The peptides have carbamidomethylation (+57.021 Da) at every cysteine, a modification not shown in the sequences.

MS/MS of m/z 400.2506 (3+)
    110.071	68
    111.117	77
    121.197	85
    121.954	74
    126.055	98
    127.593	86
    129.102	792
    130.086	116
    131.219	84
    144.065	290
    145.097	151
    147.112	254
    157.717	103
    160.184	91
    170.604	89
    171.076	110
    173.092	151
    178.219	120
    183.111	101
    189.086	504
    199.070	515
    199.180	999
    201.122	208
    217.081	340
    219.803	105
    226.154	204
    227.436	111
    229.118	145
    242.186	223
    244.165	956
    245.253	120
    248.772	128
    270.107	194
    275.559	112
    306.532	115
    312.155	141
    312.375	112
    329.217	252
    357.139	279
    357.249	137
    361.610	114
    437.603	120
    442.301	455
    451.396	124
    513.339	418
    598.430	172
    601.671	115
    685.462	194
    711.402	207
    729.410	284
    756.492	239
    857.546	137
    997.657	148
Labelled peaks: a2 (199.180), y2 (244.165), y1-H2O (129.102), internal SLKI (442.301), y1 (147.112), internal SLK (329.217), y7 (756.492), y2-H2O (226.154), y6 (685.462), y5 (598.430), y3 (357.249), y8 (857.546), y1-NH3 (130.086)
Matches: {"LIDTASLKIPK": "very high"}
Mods: none; Mass error: -2.8 ppm; Share of listed intensity explained: 42%; Backbone bonds with an ion: 7 of 10; Stretches of unproven order: L1-D3, L7-K8

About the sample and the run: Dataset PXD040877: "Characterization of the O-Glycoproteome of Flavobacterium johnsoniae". The sample was sourced from Flavobacterium johnsoniae UW101. Digest: trypsin. Source instrument: Orbitrap Fusion Lumos.